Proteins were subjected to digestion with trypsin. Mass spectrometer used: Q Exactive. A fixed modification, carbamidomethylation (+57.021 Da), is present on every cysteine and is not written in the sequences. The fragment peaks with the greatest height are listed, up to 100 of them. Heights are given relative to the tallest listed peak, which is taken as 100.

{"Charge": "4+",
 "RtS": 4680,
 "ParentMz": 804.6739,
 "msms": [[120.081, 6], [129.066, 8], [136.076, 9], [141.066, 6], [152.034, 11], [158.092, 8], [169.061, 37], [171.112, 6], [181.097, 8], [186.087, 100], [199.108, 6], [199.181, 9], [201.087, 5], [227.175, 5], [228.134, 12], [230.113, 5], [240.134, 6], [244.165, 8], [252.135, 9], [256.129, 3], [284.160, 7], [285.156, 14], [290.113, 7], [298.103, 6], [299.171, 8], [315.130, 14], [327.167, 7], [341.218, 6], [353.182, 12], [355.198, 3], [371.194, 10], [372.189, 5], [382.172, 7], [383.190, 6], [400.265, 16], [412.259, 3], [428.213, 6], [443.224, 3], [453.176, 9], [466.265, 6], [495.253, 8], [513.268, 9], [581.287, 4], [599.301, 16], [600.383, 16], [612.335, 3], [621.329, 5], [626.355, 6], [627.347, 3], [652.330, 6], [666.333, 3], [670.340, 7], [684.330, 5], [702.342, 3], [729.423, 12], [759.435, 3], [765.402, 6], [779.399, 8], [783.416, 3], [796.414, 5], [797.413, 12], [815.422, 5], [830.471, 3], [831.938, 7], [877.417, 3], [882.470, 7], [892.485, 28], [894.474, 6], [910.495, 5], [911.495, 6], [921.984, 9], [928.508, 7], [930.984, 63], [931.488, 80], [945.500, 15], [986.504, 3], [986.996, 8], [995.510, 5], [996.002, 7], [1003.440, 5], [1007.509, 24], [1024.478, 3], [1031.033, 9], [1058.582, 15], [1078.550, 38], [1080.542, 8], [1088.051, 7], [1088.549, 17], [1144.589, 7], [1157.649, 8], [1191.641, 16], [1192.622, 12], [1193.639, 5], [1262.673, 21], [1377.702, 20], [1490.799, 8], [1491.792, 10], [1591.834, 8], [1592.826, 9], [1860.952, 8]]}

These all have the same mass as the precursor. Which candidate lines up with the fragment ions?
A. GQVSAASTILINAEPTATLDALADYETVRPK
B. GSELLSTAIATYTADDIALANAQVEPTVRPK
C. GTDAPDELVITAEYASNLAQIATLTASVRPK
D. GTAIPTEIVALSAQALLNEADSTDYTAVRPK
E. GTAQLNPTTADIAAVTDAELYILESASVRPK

GQVSAASTILINAEPTATLDALADYETVRPK, option A. Matched b and y fragment ions: 28 for A, 4 for B, 3 for C, 7 for D and 5 for E.

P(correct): 99%
What each peak is: 244.165: y2+; 400.265: y3+; 600.383: y5+; 729.423: y6+; 892.485: y7+; 1007.509: y8+; 1078.550: y9+; 1191.641: y10+; 1262.673: y11+; 1377.702: y12+; 1490.799: y13+; 1591.834: y14+; 796.414: y14++; 831.938: y15++; 882.470: y16++; 1860.952: y17+; 930.984: y17++; 995.510: y18++; 1031.033: y19++; 1088.051: y20++; 1144.589: y21++; 186.087: b2+; 285.156: b3+; 372.189: b4+; 443.224: b5+; 702.342: b8+; 815.422: b9+; 928.508: b10+; 495.253: y8-H2O++; 921.984: y17-H2O++; 986.504: y18-H2O++; 986.996: y18-NH3++; 1192.622: y22-NH3++; 169.061: b2-NH3+; 684.330: b8-H2O+; 797.413: b9-H2O+; 910.495: b10-H2O+; 911.495: b10-NH3+; 158.092: a2+; 171.112: PT-CO internal; 181.097: PT-H2O internal; 199.108: PT internal; 199.181: IL-CO internal; 201.087: AE internal; 227.175: IL internal; 228.134: QV internal; 230.113: SAA internal; 299.171: INA internal; 315.130: NAE internal; 341.218: LIN internal; 371.194: PTAT internal; 412.259: LINA internal; 428.213: INAE internal; 599.301: PTATLD internal; 136.076: Imm-Y; 931.488: y17++ 13C; 996.002: y18++ 13C; 1088.549: y20++ 13C; 1491.792: y13+ 13C; 1592.826: y14+ 13C